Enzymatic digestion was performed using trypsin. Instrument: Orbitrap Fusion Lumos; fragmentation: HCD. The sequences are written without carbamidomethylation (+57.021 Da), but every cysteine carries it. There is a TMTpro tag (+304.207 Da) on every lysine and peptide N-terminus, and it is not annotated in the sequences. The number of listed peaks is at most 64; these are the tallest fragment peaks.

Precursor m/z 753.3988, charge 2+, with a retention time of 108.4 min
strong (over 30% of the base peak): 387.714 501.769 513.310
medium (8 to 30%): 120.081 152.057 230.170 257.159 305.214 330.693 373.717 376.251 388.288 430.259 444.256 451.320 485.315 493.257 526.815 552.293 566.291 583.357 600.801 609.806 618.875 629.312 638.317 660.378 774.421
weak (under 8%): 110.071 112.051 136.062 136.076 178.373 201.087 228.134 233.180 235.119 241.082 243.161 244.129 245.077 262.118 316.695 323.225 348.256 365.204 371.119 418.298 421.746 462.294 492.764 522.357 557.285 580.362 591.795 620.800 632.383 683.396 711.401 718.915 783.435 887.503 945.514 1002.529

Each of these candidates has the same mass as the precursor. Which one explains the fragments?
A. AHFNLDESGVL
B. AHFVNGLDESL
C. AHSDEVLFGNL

Answer: A

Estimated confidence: 0.99
Peak assignments:
501.769,b6 2+
513.310,b2
444.256,b5 2+
566.291,b7 2+
376.251,b1
305.214,intact tag
600.801,b8-H2O 2+
629.312,b9-H2O 2+
660.378,b3
774.421,b4
120.081,imm F
493.257,b6-NH3 2+
638.317,b9 2+
485.315,a2
609.806,b8 2+
110.071,imm H
492.764,b6-H2O 2+
632.383,a3
1002.529,b6
887.503,b5
557.285,b7-H2O 2+
262.118,internal FN
245.077,internal DE
228.134,internal NL
348.256,a1
244.129,internal SGV